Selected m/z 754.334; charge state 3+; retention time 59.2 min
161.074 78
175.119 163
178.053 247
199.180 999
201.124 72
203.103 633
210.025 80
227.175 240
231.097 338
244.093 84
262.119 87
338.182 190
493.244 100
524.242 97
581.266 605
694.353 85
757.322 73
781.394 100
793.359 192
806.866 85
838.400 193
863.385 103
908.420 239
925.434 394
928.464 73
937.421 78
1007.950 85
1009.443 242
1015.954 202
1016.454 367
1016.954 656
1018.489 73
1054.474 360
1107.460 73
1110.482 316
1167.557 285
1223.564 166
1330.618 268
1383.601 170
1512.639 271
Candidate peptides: {"TEGTFNVEC[Carbamidomethyl]LTTDHYTGGMK": "90%"}
Molecular formula: C95H145N25O35S2
Monoisotopic mass: 2259.9776 Da
Cleavages seen: 9 of 19
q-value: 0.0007
From protein: Ceruloplasmin (CP, P00450)
Protein positions: 691-710
Species: Homo sapiens
Measured neutral mass: 2259.980 Da
Order not fixed by the main ion series: T1-E2, G3-F5, N6-V7, T12-D13, H14-Y15, T16-K20
Interpreted peaks:
203.103  a2
231.097  b2
493.244  y5
793.359  y7
863.385  y15^2
1009.443  y9
1015.954  y18^2
1016.454  y18^2+i
1016.954  y18^2+2i
1110.482  y10
1223.564  y11
1383.601  y12
1512.639  y13

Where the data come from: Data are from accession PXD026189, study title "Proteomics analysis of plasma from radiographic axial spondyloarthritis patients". Organism: Homo sapiens. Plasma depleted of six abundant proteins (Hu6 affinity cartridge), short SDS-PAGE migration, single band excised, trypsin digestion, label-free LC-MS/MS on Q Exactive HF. The sample: material: depleted plasma; treatment: adalimumab; clinical group: axial spondyloarthritis, responder. The protein sample was treated with trypsin for digestion. The peptides were measured on Q Exactive HF.